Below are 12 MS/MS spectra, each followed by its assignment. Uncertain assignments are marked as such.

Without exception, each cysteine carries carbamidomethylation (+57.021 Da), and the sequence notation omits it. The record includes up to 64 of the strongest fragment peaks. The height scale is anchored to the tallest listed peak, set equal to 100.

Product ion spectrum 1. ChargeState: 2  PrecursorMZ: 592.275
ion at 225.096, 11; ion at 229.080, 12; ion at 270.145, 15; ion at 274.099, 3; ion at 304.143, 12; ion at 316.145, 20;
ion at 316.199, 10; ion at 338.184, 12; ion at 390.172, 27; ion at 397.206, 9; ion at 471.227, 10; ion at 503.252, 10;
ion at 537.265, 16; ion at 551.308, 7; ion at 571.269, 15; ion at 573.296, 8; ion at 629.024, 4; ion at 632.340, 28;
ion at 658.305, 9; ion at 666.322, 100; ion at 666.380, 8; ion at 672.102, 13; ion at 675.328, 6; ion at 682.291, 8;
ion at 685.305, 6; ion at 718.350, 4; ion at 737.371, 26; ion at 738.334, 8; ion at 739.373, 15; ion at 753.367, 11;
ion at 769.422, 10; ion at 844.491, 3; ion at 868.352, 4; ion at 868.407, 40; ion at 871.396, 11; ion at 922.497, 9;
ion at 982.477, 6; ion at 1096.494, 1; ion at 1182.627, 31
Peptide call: no confident match

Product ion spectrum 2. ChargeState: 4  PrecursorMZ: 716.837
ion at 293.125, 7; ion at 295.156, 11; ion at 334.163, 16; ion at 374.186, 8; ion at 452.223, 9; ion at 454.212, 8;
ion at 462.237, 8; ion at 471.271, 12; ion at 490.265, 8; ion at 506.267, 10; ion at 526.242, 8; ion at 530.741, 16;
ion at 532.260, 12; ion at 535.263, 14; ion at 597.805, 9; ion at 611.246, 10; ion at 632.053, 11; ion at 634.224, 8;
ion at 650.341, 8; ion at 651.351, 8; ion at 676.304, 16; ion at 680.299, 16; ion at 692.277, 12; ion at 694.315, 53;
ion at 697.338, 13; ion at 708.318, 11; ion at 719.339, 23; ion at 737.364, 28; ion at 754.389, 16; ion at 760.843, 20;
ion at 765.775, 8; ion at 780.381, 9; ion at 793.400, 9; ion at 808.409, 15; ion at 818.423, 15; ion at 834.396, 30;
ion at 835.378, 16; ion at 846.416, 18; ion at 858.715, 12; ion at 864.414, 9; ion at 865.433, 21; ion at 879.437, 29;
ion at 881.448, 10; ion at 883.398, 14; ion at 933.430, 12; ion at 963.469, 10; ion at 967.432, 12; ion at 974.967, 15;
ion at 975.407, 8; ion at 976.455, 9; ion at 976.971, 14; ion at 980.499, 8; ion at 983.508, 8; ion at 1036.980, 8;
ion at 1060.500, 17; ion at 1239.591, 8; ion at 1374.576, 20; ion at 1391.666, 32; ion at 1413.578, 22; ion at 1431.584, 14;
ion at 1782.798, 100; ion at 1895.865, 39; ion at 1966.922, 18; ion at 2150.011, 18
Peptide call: none found

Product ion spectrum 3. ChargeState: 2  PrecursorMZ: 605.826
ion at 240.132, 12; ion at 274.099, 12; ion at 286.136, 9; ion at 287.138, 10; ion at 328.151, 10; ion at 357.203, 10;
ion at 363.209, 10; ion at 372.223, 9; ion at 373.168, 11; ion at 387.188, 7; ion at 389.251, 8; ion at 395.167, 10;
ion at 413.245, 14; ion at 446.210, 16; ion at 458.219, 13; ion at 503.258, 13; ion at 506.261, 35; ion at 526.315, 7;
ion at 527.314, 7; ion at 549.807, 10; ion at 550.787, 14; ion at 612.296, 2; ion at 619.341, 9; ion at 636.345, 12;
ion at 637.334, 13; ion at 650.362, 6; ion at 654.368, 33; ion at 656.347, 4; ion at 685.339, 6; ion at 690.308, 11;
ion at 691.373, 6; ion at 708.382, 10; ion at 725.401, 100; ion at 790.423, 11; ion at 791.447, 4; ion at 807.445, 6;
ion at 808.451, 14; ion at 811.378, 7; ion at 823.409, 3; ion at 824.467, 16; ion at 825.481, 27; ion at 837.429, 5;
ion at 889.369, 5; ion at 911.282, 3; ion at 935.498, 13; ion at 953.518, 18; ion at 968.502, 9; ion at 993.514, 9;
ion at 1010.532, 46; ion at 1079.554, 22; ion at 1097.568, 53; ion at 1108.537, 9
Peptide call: unknown

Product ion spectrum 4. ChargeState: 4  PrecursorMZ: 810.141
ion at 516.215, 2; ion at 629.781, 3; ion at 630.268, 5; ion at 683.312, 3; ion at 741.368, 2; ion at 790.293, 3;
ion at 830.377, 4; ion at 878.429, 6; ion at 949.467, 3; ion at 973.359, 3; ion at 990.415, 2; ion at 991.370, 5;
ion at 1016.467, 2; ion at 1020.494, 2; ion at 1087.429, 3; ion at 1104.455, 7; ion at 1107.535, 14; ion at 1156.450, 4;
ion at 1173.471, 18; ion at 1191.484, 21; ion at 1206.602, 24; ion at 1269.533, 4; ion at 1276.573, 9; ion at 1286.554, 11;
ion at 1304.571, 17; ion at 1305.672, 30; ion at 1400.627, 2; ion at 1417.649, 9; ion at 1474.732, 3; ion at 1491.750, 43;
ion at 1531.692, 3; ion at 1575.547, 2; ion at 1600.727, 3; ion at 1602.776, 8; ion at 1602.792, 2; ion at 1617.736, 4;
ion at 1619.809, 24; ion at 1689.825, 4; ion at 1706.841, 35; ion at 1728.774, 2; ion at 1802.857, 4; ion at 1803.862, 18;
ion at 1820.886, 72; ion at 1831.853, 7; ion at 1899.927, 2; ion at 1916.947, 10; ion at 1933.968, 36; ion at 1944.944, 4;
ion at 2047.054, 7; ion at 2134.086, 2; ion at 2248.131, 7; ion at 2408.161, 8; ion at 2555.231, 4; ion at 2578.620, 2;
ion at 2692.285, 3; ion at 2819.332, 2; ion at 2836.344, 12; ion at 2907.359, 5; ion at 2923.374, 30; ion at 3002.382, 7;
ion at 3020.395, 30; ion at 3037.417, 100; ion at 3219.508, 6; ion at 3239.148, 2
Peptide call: unassigned

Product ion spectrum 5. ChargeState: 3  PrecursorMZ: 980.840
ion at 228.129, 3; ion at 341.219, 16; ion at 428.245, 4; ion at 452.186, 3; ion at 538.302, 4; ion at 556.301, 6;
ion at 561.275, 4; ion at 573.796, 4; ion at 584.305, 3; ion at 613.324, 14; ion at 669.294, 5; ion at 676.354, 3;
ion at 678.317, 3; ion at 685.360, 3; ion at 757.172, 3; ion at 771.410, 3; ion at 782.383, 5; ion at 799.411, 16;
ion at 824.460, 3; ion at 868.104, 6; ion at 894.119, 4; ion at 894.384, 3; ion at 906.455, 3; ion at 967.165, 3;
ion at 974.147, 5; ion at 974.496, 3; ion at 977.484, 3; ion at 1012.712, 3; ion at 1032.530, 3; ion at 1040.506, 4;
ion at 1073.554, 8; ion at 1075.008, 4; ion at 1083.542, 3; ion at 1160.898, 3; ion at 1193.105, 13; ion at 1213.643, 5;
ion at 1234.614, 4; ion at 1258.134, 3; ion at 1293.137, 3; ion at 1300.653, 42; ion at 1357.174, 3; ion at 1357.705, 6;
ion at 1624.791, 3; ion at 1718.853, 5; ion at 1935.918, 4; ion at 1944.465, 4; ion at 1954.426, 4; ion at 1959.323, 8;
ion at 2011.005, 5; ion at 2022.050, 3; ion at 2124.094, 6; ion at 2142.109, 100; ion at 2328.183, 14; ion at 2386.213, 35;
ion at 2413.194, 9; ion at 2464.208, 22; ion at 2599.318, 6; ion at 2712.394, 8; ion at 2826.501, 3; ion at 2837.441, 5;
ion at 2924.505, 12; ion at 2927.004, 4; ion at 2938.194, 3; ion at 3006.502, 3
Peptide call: NLISQGWPVNIITADHVSPLHEACLR
ID confidence: 0.90
Modified residues: only the fixed ones
Theoretical neutral mass: 2939.5076 Da
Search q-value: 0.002
Protein match: Ankyrin repeat and SOCS box protein 9 (Asb9, Q91ZT8)
Organism: Mus musculus
Matched peaks: 341.219: b3; 428.245: b4; 538.302: b5-H2O; 556.301: b5; 613.324: b6; 771.410: a7; 782.383: b7-NH3; 799.411: b7; 977.484: y8-H2O; 1193.105: y21++; 1300.653: y23++; 1357.174: y24++; 1718.853: y15; 2124.094: y19-H2O; 2142.109: y19; 2328.183: y20; 2826.501: y25

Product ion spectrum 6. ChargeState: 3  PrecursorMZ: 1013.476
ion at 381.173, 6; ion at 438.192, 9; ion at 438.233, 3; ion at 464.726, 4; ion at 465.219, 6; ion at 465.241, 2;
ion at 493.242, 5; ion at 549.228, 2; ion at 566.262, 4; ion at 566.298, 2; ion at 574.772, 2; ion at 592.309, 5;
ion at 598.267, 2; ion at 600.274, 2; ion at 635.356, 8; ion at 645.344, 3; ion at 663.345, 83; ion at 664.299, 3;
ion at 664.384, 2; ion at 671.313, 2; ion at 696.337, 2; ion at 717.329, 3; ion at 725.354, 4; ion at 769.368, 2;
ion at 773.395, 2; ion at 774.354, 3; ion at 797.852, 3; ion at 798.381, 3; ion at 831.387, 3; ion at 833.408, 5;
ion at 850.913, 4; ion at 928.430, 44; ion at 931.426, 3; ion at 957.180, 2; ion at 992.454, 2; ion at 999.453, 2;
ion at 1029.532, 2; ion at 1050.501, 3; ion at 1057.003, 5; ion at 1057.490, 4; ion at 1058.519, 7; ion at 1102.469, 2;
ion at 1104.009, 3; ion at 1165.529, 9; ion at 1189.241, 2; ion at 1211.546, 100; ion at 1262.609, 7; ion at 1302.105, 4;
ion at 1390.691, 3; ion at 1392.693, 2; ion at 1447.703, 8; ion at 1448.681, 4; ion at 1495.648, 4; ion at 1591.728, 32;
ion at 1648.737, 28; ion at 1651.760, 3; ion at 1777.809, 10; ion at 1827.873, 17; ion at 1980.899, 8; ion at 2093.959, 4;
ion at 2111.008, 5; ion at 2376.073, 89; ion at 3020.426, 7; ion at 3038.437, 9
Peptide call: no reliable match

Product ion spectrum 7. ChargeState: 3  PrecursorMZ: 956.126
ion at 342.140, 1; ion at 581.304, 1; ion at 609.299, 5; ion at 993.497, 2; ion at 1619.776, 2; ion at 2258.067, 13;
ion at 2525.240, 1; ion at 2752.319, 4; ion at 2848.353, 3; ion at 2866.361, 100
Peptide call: not identified

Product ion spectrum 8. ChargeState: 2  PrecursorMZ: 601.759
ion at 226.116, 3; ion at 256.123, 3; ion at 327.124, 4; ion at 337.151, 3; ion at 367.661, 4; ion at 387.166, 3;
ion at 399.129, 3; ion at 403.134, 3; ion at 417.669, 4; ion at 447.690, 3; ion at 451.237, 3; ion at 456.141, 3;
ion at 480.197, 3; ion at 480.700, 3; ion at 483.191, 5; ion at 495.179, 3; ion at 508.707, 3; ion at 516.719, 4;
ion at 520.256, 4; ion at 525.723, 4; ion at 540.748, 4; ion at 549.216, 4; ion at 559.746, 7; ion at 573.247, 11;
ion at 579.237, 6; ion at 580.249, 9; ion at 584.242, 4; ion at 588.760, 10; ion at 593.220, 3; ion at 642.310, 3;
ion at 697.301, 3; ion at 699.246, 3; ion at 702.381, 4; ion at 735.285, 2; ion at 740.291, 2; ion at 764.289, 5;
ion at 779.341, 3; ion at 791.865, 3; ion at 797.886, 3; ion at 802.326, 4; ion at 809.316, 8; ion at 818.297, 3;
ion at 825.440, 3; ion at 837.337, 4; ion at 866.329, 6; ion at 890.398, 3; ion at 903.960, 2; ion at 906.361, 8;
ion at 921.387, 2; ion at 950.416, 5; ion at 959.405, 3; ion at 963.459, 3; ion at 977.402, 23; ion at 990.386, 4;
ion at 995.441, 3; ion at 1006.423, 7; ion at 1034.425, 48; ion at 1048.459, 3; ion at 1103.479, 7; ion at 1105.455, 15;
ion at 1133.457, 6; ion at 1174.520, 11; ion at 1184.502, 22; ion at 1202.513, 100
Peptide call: unassigned

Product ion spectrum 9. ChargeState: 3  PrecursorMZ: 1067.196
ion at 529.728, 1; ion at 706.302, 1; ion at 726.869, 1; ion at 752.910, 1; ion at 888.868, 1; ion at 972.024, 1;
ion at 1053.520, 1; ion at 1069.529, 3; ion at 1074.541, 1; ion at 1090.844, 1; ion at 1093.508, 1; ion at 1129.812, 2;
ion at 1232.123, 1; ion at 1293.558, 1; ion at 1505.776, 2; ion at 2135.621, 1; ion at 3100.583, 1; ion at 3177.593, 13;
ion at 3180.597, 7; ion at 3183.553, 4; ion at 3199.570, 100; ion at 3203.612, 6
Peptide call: unassigned

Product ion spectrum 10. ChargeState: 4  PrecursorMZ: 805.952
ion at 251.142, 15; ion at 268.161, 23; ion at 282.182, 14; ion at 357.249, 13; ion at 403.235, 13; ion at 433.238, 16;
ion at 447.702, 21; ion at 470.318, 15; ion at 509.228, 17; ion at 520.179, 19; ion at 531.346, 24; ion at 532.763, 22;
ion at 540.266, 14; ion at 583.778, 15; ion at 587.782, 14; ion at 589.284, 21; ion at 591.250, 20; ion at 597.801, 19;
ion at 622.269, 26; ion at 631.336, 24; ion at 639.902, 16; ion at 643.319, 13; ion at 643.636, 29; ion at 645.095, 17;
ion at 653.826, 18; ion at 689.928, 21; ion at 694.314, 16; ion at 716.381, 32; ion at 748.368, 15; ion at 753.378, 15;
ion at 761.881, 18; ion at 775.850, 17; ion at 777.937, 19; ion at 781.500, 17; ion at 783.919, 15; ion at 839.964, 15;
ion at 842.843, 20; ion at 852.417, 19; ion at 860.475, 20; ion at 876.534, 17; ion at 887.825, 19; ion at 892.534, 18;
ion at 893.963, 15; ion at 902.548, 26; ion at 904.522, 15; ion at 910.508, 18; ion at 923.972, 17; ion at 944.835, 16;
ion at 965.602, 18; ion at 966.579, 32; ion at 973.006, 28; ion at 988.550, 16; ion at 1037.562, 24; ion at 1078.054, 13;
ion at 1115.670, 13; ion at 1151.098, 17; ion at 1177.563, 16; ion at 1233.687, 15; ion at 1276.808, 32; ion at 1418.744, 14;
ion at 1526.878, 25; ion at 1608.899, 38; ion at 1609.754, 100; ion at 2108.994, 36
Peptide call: none found

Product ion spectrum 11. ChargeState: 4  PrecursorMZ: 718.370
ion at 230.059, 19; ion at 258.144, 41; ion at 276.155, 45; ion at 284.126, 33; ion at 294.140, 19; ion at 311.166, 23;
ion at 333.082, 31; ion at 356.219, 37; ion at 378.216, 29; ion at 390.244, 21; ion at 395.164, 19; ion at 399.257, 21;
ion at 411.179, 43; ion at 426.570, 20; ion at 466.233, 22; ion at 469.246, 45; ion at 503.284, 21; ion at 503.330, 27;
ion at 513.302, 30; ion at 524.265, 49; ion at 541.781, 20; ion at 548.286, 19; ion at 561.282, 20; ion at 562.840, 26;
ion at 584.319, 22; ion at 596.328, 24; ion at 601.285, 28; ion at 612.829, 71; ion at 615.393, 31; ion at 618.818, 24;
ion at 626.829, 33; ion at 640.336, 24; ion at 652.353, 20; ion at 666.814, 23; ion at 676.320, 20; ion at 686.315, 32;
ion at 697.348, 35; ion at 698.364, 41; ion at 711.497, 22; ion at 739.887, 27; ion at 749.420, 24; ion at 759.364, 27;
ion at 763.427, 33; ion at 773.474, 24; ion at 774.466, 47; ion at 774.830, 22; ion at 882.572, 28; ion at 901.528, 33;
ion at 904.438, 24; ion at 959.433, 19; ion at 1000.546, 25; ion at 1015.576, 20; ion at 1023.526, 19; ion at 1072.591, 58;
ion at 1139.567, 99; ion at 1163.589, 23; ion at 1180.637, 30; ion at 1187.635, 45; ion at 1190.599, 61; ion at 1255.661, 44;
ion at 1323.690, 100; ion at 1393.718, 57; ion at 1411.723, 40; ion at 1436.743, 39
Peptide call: not identified

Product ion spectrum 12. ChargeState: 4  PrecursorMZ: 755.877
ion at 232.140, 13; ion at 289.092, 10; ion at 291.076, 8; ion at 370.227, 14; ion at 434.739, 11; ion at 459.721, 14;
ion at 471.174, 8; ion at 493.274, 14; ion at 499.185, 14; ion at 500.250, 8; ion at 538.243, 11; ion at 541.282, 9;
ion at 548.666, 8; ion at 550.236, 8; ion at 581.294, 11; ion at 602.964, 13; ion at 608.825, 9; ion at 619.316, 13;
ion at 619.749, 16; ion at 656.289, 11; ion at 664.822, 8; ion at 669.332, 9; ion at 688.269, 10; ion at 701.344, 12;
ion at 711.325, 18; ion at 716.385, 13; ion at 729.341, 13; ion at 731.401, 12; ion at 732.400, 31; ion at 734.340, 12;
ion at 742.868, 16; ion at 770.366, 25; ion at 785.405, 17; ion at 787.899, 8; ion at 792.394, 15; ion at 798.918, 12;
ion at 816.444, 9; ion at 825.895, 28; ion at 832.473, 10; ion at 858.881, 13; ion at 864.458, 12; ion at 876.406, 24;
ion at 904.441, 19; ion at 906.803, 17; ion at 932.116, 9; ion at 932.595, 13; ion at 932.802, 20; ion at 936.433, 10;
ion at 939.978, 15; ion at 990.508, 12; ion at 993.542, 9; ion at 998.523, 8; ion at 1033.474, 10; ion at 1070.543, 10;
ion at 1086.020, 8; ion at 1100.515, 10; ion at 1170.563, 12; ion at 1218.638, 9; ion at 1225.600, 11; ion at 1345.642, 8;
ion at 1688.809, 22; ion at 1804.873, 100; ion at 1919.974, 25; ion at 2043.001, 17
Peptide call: NIFGRQVCQLPGLFCYAQHIASIDGR
ID confidence: 0.60
Matched peaks: 232.140: y2; 434.739: y8++; 608.825: b10++; 716.385: b6; 731.401: y7; 825.895: y14++; 1804.873: y16

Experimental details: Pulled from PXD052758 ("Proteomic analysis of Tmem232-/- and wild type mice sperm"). Species of origin: Mus musculus. Cleavage enzyme: trypsin. Which instrument? timsTOF Pro. These are deconvoluted peaks, so an ion of higher charge, the precursor included, can appear at its 1+ m/z.